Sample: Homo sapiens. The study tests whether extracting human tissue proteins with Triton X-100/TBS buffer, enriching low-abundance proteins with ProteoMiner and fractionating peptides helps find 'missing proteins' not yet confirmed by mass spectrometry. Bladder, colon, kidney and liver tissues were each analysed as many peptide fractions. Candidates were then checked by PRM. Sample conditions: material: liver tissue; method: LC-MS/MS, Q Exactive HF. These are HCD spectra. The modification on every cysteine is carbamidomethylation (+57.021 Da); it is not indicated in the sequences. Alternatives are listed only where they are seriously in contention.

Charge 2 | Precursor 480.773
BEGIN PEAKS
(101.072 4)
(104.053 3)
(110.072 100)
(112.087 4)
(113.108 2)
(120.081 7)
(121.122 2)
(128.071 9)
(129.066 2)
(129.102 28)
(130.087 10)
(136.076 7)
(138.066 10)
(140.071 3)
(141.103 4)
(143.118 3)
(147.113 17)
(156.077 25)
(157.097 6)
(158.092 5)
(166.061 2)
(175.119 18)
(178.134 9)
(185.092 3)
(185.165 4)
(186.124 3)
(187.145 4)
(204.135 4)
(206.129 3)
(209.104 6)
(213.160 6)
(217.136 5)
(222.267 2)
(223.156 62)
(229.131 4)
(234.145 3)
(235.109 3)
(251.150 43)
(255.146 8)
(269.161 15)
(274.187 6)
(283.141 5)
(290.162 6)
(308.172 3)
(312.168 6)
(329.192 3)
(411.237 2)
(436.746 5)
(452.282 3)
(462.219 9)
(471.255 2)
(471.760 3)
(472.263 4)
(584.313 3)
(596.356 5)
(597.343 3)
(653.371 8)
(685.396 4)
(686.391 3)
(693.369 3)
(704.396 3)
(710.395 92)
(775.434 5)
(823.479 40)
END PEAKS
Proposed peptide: HLGGPAVGPR [almost certain, 99%]
Modifications: none
Elemental formula: C42H69N15O11
Share of listed intensity explained: 65%
Source protein: Matrin-3 (MATR3, P43243)
Protein positions: 364-373
Protein's organism: Homo sapiens
Residues whose order the peaks leave open: P5-V7, G8-P9
Peak labels: 175.119 y1, 329.192 y3, 596.356 y6, 653.371 y7, 710.395 y8, 823.479 y9, 251.150 b2, 308.172 b3, 158.092 y1-NH3, 255.146 y2-NH3, 312.168 y3-NH3, 411.237 y4-NH3, 693.369 y8-NH3, 290.162 b3-H2O, 223.156 a2, 472.263 precursor-NH3++, 129.102 internal-VG-CO, 157.097 internal-VG, 283.141 internal-GGPA, 110.072 imm H, 112.087 imm R-NH3